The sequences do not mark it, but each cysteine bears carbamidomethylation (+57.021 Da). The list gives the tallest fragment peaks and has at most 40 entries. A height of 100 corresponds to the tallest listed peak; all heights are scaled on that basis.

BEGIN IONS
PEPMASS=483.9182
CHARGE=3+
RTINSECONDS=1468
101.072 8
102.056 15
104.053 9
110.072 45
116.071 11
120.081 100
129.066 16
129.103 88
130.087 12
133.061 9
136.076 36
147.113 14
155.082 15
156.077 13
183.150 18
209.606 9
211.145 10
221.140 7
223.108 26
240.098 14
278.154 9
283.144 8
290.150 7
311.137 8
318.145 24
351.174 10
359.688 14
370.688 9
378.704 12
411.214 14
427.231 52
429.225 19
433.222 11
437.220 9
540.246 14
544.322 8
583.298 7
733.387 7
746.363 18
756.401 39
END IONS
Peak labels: 156.08 y1, 733.39 y6, 290.15 y5-NH3++, 240.10 b2-H2O, 311.14 b3-H2O, 102.06 a1, 101.07 imm(Q), 110.07 imm(H), 120.08 imm(F)
Interpretation: EQAFLQHVRANH (doubtful)
Observed mass: 1448.733 Da

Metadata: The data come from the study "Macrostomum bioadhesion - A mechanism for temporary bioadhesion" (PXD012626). Organism(s): Macrostomum lignano. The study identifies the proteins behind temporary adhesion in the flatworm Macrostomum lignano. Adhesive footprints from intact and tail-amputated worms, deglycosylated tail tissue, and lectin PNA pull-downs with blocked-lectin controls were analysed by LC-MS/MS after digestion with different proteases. Footprint, tail tissue or PNA pull-down proteins reduced (DTT), alkylated (iodoacetamide), digested with trypsin, chymotrypsin, V8, LysC or LysN, ZipTip C18 cleanup; nano-HPLC C18 column coupled to Q Exactive. The sample: strain: DV1; material: tail tissue; extract: deglycosylated. Proteolysis was carried out with Lys-N. Tandem mass spectra were obtained on Q Exactive by means of HCD fragmentation.